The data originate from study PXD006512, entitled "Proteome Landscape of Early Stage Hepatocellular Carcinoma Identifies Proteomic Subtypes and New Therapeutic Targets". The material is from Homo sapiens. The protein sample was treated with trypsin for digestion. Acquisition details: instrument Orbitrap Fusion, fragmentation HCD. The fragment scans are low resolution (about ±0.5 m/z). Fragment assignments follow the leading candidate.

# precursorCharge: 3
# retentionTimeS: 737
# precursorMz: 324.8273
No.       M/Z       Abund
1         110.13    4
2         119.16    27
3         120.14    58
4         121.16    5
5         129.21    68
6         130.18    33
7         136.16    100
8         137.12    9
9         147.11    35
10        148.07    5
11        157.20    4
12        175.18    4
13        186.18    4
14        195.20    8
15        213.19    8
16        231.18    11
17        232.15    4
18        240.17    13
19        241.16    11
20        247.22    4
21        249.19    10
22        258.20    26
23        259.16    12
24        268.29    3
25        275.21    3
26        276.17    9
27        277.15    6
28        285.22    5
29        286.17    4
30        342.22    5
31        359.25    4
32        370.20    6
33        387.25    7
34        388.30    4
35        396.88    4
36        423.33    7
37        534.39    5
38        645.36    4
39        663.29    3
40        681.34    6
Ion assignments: 120.14 [immonium F] | 129.21 [y1-H2O] | 136.16 [immonium Y] | 147.11 [y1] | 258.20 [y2-H2O] | 276.17 [y2] | 423.33 [y3] | 681.34 [y5]
Candidate: YKEEFEK (75%) / anything else (25%)
Measured neutral mass: 971.460 Da